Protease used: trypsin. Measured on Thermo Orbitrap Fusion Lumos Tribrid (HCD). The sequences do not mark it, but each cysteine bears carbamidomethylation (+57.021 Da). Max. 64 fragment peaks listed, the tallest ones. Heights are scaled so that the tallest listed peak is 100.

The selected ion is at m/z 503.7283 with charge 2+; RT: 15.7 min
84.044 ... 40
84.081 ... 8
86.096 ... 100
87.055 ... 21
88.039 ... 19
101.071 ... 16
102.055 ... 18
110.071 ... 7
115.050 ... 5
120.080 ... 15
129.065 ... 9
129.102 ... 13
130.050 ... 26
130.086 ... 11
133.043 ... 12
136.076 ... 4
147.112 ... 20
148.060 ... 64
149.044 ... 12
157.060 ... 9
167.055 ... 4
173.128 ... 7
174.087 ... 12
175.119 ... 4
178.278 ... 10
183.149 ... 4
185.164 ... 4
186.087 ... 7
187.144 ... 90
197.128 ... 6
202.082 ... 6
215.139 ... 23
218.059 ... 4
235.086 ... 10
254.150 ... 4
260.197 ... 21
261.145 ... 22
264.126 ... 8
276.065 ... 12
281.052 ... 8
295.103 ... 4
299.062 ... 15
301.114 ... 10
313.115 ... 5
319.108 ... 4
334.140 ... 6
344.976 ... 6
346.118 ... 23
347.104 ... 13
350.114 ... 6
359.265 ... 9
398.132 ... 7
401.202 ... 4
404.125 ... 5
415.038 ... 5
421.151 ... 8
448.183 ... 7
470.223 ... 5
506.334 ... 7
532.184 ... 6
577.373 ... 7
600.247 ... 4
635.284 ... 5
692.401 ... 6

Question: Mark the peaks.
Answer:
y1 +E: 148.060
y2 +L: 261.145
b2 +TI: 215.139
b4 +AD: 401.202
y1-H2O: 130.050
b2-H2O: 197.128
b6-H2O: 600.247
a2: 187.144
CGQ internal: 346.118
ADC internal: 347.104
ADCG internal: 404.125
imm E-H2O: 84.044
imm L/I: 86.096
imm D: 88.039
imm Q: 101.071
imm E: 102.055
imm C(cam): 133.043

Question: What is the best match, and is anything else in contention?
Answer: TIADCGQLE, 0.98

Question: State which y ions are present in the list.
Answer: y1 and y2.

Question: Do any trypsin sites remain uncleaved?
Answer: No site was missed.

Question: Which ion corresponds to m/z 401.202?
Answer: m/z 401.202, ion b4, the first 4 residues (TIAD), charge 1+.